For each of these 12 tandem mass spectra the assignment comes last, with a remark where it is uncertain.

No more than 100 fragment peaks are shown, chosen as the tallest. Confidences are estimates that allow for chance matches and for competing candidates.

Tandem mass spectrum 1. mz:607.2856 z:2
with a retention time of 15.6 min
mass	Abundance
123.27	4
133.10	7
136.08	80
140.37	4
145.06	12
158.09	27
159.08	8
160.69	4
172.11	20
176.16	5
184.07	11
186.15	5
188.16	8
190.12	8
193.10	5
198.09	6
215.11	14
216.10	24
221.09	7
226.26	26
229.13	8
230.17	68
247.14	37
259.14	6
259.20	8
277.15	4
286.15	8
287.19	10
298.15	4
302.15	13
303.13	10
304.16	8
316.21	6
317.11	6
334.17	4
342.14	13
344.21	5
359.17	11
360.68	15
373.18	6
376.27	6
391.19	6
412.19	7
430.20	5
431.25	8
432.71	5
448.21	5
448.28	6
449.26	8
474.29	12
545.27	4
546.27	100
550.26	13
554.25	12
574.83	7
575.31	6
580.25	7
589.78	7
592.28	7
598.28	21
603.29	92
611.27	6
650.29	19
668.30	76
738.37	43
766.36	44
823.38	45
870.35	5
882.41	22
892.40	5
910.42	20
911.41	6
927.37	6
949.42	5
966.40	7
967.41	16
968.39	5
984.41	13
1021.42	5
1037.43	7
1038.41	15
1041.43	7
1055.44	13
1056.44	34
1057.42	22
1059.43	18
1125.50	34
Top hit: unknown

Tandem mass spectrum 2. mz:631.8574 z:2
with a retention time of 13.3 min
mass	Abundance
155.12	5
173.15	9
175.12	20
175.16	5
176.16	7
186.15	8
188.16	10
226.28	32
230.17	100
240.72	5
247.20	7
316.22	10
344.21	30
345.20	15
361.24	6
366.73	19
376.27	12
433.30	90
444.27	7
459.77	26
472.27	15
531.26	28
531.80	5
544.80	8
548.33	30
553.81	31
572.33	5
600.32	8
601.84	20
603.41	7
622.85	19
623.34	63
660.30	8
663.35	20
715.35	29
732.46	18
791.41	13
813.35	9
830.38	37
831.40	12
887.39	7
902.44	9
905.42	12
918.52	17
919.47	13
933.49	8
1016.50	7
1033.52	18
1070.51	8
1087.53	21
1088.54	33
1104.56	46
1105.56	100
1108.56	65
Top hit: no confident match

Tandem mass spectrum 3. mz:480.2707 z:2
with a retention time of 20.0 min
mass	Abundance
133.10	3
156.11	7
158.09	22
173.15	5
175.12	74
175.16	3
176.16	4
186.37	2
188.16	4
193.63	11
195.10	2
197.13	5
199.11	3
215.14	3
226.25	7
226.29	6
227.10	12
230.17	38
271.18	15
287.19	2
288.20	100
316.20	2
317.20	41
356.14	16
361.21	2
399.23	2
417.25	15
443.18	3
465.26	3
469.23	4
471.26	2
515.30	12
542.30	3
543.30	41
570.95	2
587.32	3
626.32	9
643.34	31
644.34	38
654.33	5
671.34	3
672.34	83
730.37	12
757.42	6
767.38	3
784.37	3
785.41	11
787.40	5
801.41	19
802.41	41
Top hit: unassigned

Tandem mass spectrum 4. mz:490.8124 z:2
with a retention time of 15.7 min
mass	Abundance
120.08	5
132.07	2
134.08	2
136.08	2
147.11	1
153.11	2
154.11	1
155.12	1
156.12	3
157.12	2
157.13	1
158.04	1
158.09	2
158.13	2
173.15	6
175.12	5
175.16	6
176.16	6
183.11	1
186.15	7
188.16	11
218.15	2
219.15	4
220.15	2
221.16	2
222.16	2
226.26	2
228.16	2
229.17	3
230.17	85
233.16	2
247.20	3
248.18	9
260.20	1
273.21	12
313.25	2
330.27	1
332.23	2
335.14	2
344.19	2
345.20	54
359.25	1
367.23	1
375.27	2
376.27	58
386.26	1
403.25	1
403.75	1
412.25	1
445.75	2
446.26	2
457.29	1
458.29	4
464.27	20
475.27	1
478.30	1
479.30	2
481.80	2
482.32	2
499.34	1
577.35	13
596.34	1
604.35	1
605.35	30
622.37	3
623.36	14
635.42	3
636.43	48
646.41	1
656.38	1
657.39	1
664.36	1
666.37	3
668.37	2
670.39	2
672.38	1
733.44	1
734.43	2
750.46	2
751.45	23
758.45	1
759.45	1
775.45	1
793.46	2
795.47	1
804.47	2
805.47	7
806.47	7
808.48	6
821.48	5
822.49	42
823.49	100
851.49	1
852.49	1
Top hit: none found

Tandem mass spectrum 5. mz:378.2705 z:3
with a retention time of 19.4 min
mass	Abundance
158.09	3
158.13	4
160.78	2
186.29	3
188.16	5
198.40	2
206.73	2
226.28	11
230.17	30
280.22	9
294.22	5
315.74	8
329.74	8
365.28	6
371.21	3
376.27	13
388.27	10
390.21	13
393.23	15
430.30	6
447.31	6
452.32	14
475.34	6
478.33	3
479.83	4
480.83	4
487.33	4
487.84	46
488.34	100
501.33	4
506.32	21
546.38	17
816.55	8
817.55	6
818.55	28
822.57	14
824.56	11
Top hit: not identified

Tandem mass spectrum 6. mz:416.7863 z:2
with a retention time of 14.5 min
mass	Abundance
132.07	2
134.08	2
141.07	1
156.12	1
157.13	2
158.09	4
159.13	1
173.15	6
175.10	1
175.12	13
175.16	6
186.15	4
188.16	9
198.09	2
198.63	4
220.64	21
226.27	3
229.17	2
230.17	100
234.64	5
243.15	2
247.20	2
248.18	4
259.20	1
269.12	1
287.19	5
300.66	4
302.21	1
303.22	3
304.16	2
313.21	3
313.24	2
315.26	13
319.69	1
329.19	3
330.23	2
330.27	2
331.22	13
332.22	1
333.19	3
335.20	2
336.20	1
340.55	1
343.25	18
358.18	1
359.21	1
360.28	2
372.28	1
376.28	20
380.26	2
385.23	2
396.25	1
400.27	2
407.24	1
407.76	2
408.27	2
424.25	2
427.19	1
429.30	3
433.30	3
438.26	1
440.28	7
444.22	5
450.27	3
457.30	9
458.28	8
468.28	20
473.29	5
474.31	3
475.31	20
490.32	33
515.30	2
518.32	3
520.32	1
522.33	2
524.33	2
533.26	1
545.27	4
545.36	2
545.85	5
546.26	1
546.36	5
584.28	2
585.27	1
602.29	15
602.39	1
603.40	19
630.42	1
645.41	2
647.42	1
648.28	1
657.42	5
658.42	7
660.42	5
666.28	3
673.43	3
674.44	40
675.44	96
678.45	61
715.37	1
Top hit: no reliable match

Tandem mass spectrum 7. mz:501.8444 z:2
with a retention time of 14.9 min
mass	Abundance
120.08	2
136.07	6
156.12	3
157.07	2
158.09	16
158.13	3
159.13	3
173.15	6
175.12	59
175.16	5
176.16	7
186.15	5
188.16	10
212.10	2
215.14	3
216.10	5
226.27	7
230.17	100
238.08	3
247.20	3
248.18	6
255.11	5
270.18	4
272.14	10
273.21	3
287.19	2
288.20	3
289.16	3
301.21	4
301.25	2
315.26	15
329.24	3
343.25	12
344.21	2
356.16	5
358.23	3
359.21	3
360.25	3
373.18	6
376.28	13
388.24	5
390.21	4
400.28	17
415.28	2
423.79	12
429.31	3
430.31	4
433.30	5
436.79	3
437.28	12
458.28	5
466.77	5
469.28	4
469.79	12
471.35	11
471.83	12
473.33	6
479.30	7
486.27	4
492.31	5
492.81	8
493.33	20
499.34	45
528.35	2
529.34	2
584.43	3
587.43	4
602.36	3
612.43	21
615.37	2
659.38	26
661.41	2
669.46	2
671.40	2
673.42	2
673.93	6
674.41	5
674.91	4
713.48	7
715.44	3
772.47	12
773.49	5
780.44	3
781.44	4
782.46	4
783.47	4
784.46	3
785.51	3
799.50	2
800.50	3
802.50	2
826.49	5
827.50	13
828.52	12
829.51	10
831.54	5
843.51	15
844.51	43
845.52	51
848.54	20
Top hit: no reliable match

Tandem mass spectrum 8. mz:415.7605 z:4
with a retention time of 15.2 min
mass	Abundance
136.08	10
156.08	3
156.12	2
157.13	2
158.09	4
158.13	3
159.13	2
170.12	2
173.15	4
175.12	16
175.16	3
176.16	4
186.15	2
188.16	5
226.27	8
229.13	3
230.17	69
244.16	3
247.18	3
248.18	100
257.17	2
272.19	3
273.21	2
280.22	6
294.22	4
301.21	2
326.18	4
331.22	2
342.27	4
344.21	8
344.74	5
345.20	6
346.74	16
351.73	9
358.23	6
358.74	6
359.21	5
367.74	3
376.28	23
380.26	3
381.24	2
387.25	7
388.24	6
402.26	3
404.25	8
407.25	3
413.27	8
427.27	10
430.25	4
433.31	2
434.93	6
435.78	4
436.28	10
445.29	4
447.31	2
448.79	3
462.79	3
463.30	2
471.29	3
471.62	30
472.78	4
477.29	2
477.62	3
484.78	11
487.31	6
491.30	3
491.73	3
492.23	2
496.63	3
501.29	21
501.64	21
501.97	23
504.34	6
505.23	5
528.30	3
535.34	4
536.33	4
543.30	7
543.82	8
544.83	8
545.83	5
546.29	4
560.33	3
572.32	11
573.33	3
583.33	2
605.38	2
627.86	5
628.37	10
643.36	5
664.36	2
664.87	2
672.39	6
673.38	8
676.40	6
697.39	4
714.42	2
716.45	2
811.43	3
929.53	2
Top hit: no peptide assigned

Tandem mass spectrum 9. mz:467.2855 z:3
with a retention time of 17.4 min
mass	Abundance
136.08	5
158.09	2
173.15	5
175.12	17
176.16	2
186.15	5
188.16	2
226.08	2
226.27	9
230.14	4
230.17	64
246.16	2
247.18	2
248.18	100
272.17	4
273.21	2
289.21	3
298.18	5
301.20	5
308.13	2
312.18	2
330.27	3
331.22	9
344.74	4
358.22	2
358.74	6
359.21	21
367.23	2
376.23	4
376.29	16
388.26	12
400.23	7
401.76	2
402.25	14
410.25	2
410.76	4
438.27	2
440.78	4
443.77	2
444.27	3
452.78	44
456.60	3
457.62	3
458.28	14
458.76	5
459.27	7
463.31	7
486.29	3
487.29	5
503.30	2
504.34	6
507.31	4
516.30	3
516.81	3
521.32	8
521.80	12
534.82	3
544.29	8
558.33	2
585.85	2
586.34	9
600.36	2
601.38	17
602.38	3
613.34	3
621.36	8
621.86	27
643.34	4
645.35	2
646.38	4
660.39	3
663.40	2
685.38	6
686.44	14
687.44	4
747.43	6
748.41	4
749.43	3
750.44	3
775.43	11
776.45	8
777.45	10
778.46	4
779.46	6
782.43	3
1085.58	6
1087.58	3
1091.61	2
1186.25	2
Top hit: [TMT6plex]-EVQGRPQK[TMT6plex]
Estimated probability: 50%
Marked peaks:
| m/z | ion |
|---|---|
| 230.17 | cleaved tag |
| 301.20 | y(3) 2+ |
| 331.22 | a(1) |
| 359.21 | b(1) |
| 400.23 | b(5) 2+ |
| 458.28 | b(2) |
| 504.34 | y(2) |
| 521.32 | y(7) 2+ |
| 558.33 | a(3) |
| 586.34 | b(3) |
| 601.38 | y(3) |
| 782.43 | b(5)-NH3 |

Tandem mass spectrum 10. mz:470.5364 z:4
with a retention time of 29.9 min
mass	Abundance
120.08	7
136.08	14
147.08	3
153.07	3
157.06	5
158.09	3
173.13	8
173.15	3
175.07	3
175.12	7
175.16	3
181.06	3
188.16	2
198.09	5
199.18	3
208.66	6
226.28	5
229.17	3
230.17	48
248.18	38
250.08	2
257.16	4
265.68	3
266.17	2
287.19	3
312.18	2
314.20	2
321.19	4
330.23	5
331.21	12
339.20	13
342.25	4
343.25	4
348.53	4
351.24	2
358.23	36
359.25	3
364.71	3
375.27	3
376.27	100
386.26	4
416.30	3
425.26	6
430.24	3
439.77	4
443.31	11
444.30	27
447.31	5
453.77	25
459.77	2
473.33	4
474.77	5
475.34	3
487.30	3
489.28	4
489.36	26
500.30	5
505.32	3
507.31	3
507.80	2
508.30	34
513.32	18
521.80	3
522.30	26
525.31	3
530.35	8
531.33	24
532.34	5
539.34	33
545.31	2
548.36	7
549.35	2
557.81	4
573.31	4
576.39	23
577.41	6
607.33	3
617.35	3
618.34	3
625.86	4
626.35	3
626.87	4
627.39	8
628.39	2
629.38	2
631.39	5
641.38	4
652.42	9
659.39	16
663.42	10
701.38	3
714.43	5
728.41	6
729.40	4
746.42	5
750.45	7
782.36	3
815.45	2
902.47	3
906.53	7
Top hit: unidentified

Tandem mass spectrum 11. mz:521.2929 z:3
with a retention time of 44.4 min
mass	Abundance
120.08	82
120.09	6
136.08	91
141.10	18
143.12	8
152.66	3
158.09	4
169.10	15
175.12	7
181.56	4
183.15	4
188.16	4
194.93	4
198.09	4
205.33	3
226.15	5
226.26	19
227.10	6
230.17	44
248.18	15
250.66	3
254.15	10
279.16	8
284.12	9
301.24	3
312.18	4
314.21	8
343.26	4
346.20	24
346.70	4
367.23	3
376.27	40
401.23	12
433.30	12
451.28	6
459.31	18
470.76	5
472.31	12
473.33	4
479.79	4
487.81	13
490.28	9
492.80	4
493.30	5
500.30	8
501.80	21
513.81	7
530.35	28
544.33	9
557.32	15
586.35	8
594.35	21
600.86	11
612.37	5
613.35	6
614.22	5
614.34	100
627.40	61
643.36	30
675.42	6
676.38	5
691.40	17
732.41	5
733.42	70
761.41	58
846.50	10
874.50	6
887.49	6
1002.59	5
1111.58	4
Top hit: no confident match

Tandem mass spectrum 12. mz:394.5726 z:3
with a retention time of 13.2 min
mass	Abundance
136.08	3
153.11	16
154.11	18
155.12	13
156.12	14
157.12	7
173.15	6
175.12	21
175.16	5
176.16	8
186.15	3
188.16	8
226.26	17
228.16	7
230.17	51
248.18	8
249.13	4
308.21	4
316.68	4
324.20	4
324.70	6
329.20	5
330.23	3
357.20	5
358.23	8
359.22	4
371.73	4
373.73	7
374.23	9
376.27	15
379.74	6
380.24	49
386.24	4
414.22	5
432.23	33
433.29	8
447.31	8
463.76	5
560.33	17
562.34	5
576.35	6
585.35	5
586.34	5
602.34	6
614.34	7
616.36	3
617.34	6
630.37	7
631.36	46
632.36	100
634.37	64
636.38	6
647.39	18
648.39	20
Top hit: unassigned

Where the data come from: Taxon: Homo sapiens. The sample: strain: SaOS-2; material: osteosarcoma cells; tmt mix: MST4 overexpression and empty vector control, three replicates each. Enzymatic digestion was performed using trypsin. How were the spectra acquired? On Orbitrap Fusion, using HCD.